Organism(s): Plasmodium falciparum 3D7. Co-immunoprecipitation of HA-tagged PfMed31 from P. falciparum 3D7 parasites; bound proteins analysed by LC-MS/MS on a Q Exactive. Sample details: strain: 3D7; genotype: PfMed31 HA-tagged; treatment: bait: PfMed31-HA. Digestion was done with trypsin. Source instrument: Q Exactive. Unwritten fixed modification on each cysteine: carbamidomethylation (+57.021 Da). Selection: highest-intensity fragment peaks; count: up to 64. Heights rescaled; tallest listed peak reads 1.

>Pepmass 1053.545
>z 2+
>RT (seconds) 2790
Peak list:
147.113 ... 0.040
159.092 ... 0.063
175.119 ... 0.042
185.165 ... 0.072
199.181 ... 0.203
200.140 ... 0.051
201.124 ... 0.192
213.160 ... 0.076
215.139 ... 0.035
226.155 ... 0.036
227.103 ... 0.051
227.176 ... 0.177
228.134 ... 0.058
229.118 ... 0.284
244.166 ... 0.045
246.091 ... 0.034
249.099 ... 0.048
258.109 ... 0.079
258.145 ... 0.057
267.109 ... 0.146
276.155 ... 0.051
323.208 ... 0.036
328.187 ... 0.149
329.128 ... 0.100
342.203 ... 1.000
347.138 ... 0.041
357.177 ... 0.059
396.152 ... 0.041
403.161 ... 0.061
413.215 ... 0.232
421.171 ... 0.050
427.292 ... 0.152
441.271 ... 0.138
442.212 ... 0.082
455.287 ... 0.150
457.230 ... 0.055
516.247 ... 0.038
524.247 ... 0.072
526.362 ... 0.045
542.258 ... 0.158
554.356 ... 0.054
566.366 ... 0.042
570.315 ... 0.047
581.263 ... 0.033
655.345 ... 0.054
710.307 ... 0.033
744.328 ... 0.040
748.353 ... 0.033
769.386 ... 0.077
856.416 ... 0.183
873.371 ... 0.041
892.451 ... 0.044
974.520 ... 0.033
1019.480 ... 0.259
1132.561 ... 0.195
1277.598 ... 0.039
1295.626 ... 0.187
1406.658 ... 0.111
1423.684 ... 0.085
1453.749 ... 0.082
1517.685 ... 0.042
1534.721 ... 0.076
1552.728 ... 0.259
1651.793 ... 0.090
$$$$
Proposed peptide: LLDLVEQYIYSNIEHEK
Probability: 0.99
Formula: C96H148N22O31
Calculated mass: 2105.0681 Da
Matched intensity: 84%
Cleavages seen: 15 of 16
From protein: Uncharacterized protein (PF3D7_1149400, Q8IHM9)
Protein positions: 141-157
Neutral mass: 2105.075 Da
Residues the ladder does not order: none
Fragment assignments:
- 147.11: y1
- 185.17: internal-LV-CO
- 199.18: a2
- 200.14: internal-NI-CO
- 201.12: internal-LD-CO
- 213.16: internal-LV
- 227.18: b2
- 228.13: internal-NI
- 229.12: internal-LD
- 249.10: internal-EH-H2O
- 258.11: internal-EQ
- 258.15: y2-H2O
- 267.11: internal-EH
- 276.16: y2
- 328.19: internal-DLV
- 342.20: b3
- 357.18: internal-VEQ
- 396.15: internal-EHE
- 403.16: internal-EQY-H2O
- 413.22: y3
- 421.17: internal-EQY
- 427.29: a4
- 441.27: internal-LDLV
- 455.29: b4
- 457.23: internal-DLVE
- 524.25: y4-H2O
- 526.36: a5
- 542.26: y4
- 554.36: b5
- 655.35: y5
- 769.39: y6
- 856.42: y7
- 974.52: b8
- 1019.48: y8
- 1132.56: y9
- 1295.63: y10
- 1406.66: y11-NH3
- 1423.68: y11
- 1534.72: y12-H2O
- 1552.73: y12
- 1651.79: y13